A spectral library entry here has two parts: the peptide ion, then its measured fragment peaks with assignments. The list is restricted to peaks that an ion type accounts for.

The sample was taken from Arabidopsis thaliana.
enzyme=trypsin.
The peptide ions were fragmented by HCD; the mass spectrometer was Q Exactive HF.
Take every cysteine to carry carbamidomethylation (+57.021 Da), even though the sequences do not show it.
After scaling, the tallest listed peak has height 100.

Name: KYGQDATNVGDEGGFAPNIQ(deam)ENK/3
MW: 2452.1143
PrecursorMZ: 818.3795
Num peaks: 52
102.0553 5 immonium E
120.0810 34 immonium F
129.1024 21 y_1-H2O
136.0755 2 immonium Y
147.1124 3 y_1
173.0556 5 internal GD
177.1022 2 internal GF-CO
187.0710 4 internal DA
205.0968 4 internal GF
212.1031 10 internal PN
216.0968 4 internal TN
245.0771 5 internal DE
261.1555 11 y_2
262.1179 5 internal GGF
272.1234 4 internal VGD
325.1872 7 internal PNI
359.1204 4 internal GDEG
372.1869 4 y_3-H2O
390.1980 8 y_3
422.2137 38 y_7++
454.2290 3 internal PNIQ(deam)
457.7335 10 y_8++
477.2431 3 b_4
489.2370 5 b_9++
501.2299 7 y_4-H2O
519.2417 18 y_4
583.2738 7 internal PNIQ(deam)E
592.2728 5 b_5
632.3251 6 y_5
663.3097 8 b_6
668.2889 4 b_13++
688.2992 4 b_14-NH3++
696.8044 4 b_14++
697.3055 7 b_14++ iso1
746.3643 9 y_6
764.3569 6 b_7
825.4178 2 y_7-H2O
826.3900 5 y_7-NH3
843.4214 100 y_7
878.4023 20 b_8
914.4595 42 y_8
977.4665 17 b_9
1034.4899 5 b_10
1061.5277 13 y_9
1118.5397 11 y_10
1149.5219 10 b_11
1175.5703 20 y_11
1278.5580 5 b_12
1304.6089 5 y_12
1392.6001 11 b_14
1476.6530 5 y_14
1610.6930 6 b_16
Assignment confidence: secure

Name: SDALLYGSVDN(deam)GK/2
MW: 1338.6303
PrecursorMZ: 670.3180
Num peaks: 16
129.1025 16 y_1-H2O
130.0864 6 y_1-NH3
136.0759 49 immonium Y
147.1130 16 y_1
203.0656 22 b_2
204.1348 18 y_2
274.1027 100 b_3
319.1624 21 y_3
359.1919 18 a_4
387.1873 42 b_4
434.1892 12 y_4
500.2738 12 b_5
677.3113 42 y_7
840.3730 64 y_8
953.4615 37 y_9
1066.5374 10 y_10
Assignment confidence: secure

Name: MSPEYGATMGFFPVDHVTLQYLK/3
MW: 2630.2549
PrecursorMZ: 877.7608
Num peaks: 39
104.0533 12 immonium M
120.0810 45 immonium F
129.1021 16 y_1-H2O
130.0860 7 y_1-NH3
136.0760 20 immonium Y
147.1125 18 y_1
185.0920 6 internal SP
191.0849 23 a_2
199.1079 44 internal PE-CO
201.1227 7 internal VT
219.0793 17 b_2
227.1026 100 internal PE
260.1964 11 y_2
312.1536 5 internal PVD
314.1335 10 internal SPE
390.1651 34 internal PEY
423.2619 11 y_3
445.1733 6 b_4
501.2947 4 y_8++
518.2231 14 internal PEYGA
551.3209 5 y_4
656.8668 26 y_11++
730.3982 15 y_12++
765.4492 18 y_6
832.4426 17 y_14++
864.5206 5 y_7
897.9630 7 y_15++
948.4843 11 y_16++
948.9845 20 y_16++ iso1
1001.5753 6 y_8
1012.5114 16 y_18++
1013.0219 28 y_18++ iso1
1094.0540 21 y_19++
1116.5984 4 y_9
1117.6078 5 y_9 iso1
1149.5551 6 y_20-H2O++
1312.7247 45 y_11
1459.8003 6 y_12
1663.9011 5 y_14
Assignment confidence: secure